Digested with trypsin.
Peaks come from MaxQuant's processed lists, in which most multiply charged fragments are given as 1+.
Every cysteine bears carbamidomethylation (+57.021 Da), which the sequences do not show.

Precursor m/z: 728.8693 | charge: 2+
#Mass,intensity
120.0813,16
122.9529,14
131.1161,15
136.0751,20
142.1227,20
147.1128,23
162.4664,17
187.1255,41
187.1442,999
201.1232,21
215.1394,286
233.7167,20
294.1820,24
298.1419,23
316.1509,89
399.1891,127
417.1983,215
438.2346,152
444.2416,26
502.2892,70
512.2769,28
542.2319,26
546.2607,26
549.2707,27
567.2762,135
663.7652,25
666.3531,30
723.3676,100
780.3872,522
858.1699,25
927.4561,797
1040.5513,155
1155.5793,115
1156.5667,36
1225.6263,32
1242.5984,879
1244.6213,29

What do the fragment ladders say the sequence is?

With m/z 728.8693 and charge 2+, the precursor has a neutral mass of 1455.724 Da.

y series, C-terminal end first, starting from the mass of water plus a proton (19.018):
y1 147.1128: +128.0950 = K
y2 294.1820: +147.0692 = F
y4 438.2346: +144.0526 = maybe G + S; order not shown
y5 567.2762: +129.0416 = E
y6 666.3531: +99.0769 = V
y7 723.3676: +57.0145 = G
y8 780.3872: +57.0196 = G
y9 927.4561: +147.0689 = F
y10 1040.5513: +113.0952 = L/I
y11 1155.5793: +115.0280 = D
y12 1242.5984: +87.0191 = S
The whole peptide (MH+) lies 214.13 above the last y ion, matching maybe L/I + T; order not shown

b series read N-terminus first; origin at a proton (1.007):
b2 215.1394: +214.1321 = maybe L/I + T; order not shown
b4 417.1983: +202.0589 = maybe A + M, or D + S; order not shown

Putting the steps together: {214.1321}SDLFGGVE{144.0526}FK. This is not a full sequence. Any L could be I.

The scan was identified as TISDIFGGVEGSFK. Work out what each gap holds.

The gap of 214.1321 is TI, calculated 214.132.
The gap of 144.0526 is GS, calculated 144.053.
Its calculated mass is 1455.725 Da, and the precursor gives 1455.724.

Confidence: 99%
Assigned peaks: 147.1128 (y1), 294.1820 (y2), 438.2346 (y4), 567.2762 (y5), 666.3531 (y6), 723.3676 (y7), 780.3872 (y8), 927.4561 (y9), 1040.5513 (y10), 1155.5793 (y11), 1242.5984 (y12), 215.1394 (b2), 417.1983 (b4), 549.2707 (y5-H2O), 399.1891 (b4-H2O), 512.2769 (b5-H2O), 187.1442 (a2), 201.1232 (internal IS), 298.1419 (internal ISD-H2O), 316.1509 (internal ISD), 120.0813 (immonium F)